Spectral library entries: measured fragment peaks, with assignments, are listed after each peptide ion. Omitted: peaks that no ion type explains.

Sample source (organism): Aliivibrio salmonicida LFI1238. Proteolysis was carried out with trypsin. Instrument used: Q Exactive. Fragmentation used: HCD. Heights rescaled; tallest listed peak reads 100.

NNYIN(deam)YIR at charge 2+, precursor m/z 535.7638
86.097, 100 (imm(L/I)) / 87.056, 54 (a1) / 112.087, 4 (imm(R-NH3)) / 136.076, 75 (imm(Y)) / 158.092, 7 (y1-NH3) / 175.119, 46 (y1) / 201.098, 11 (a2) / 211.082, 4 (b2-H2O)
212.066, 49 (b2-NH3) / 229.093, 62 (b2) / 249.159, 13 (internal-YI-CO) / 250.118, 13 (internal-NY-CO) / 271.176, 8 (y2-NH3) / 277.154, 6 (internal-YI) / 278.113, 4 (internal-NY) / 279.097, 4 (internal-N(deam)Y)
288.202, 11 (y2) / 375.129, 13 (b3-NH3) / 392.156, 17 (b3) / 392.182, 6 (internal-YIN(deam)) / 451.266, 36 (y3) / 566.292, 51 (y4) / 679.376, 37 (y5) / 842.440, 17 (y6)
Reliability: 90%

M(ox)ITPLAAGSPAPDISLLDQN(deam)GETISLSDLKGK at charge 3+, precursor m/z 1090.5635
229.118, 5 (internal-DI) / 233.132, 34 (a2) / 242.186, 4 (internal-LK) / 244.092, 5 (internal-DQ) / 261.127, 100 (b2) / 282.181, 21 (internal-PLA) / 294.181, 7 (internal-ITP-H2O) / 298.176, 42 (b3-CH4SO)
312.192, 10 (internal-ITP) / 313.150, 4 (internal-AGSP) / 316.150, 4 (internal-DIS) / 326.171, 13 (internal-PDI) / 332.229, 13 (y3) / 344.164, 7 (b3-H2O) / 353.218, 11 (internal-PLAA) / 362.174, 79 (b3)
381.176, 11 (internal-PAPD) / 383.229, 7 (internal-TPLA) / 413.203, 6 (internal-PDIS) / 445.313, 22 (y4) / 494.259, 6 (internal-PAPDI) / 497.272, 10 (internal-PLAAGS) / 526.288, 4 (internal-PDISL) / 560.341, 7 (y5)
572.311, 6 (b5) / 581.292, 4 (internal-PAPDIS) / 624.346, 4 (y12 2+) / 625.340, 5 (b6-H2O) / 643.348, 7 (b6) / 647.374, 18 (y6) / 714.384, 5 (b7) / 760.457, 7 (y7)
847.488, 30 (y8) / 960.578, 5 (y9) / 1026.527, 5 (b11) / 1061.627, 8 (y10) / 1122.585, 10 (y21 2+) / 1190.659, 4 (y11) / 1206.631, 11 (y23 2+) / 1247.685, 37 (y12)
1278.655, 5 (y25 2+) / 1314.177, 4 (y26 2+) / 1344.701, 4 (y13-H2O) / 1349.692, 4 (y27 2+) / 1362.711, 22 (y13) / 1446.252, 4 (y29-NH3 2+) / 1454.767, 7 (y29 2+) / 1472.762, 4 (y14-H2O)
1473.746, 14 (y14-NH3) / 1490.770, 12 (y14) / 1588.777, 4 (y15-NH3) / 1605.799, 16 (y15) / 1718.876, 10 (y16) / 1831.962, 4 (y17) / 1918.998, 9 (y18) / 2032.074, 4 (y19)
2244.165, 7 (y21)
Reliability: 99%

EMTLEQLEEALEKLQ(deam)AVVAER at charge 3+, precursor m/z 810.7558
171.113, 14 (internal-AV) / 175.119, 71 (y1) / 185.128, 24 (internal-AL) / 187.144, 80 (internal-TL-CO) / 197.128, 32 (internal-TL-H2O) / 201.087, 23 (internal-EA) / 214.155, 13 (internal-QL-CO) / 215.139, 81 (internal-TL)
225.123, 14 (internal-LE-H2O) / 233.095, 87 (a2) / 240.098, 25 (internal-EQ-H2O) / 240.134, 30 (internal-EK-H2O) / 241.082, 17 (internal-EE-H2O) / 242.150, 26 (internal-QL) / 243.079, 28 (b2-H2O) / 243.134, 56 (internal-LE)
258.108, 39 (internal-EQ) / 258.145, 18 (internal-EK) / 259.092, 26 (internal-EE) / 261.090, 37 (b2) / 300.155, 15 (internal-Q(deam)AV) / 314.171, 14 (internal-EAL) / 326.171, 14 (internal-TLE-H2O) / 330.129, 27 (internal-EEA)
344.127, 100 (b3-H2O) / 344.181, 16 (internal-TLE) / 353.182, 23 (internal-LEQ-H2O) / 354.165, 16 (internal-LEE-H2O) / 362.138, 27 (b3) / 371.193, 36 (internal-LEQ) / 372.174, 16 (internal-LEE) / 375.198, 41 (y3)
443.214, 17 (internal-LEEA) / 457.210, 38 (b4-H2O) / 474.267, 53 (y4) / 507.800, 17 (y9 2+) / 573.336, 36 (y5) / 586.253, 20 (b5-H2O) / 644.372, 71 (y6) / 664.383, 26 (y12 2+)
728.906, 21 (y13 2+) / 729.407, 24 (y13 2+ M+1) / 773.416, 65 (y7) / 793.428, 36 (y14 2+) / 849.967, 48 (y15 2+) / 886.499, 86 (y8) / 904.992, 23 (y16-H2O 2+) / 905.490, 37 (y16-NH3 2+)
913.995, 25 (y16 2+) / 914.500, 34 (y16 2+ M+1) / 969.514, 36 (y17-H2O 2+) / 978.518, 68 (y17 2+) / 1014.595, 58 (y9) / 1035.060, 28 (y18 2+) / 1085.587, 42 (y19 2+) / 1143.638, 67 (y10)
1256.720, 42 (y11) / 1327.756, 31 (y12) / 1456.805, 20 (y13) / 1457.800, 21 (y13 M+1) / 1585.847, 26 (y14)
Reliability: 99%